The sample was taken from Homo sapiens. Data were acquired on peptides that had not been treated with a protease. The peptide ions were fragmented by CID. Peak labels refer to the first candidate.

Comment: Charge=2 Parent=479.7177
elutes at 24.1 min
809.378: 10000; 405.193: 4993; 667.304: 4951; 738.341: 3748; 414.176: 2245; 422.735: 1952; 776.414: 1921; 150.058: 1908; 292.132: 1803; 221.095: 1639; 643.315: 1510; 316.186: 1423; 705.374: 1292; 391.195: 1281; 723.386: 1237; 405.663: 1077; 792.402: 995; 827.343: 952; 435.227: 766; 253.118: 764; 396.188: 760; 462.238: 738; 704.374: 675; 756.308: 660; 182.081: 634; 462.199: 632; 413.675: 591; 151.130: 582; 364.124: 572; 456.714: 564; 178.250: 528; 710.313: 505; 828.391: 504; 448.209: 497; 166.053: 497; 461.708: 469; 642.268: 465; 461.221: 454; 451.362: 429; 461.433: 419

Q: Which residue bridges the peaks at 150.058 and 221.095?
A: Observed 71.037, residue mass 71.037, matched to alanine (A).

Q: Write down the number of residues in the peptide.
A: 9 residues in total.

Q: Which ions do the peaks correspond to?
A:
m/z 150.06: y1
m/z 221.10: y2
m/z 292.13: y3
m/z 462.24: y5
m/z 667.30: b6
m/z 738.34: b7
m/z 809.38: b8
m/z 405.19: b8^2+
m/z 396.19: b8-18^2+

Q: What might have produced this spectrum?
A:
1. THEEAVAAM | near certain

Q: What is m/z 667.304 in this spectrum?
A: m/z 667.304: b6, the first 6 residues (THEEAV), charge 1+.

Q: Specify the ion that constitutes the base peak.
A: m/z 809.378 represents b8, namely the first 8 residues (THEEAVAA), charge 1+.

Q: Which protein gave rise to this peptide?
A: Heterogeneous nuclear ribonucleoprotein F (HNRNPF, P52597), residues 337 to 345.

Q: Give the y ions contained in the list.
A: y1, y2, y3 and y5.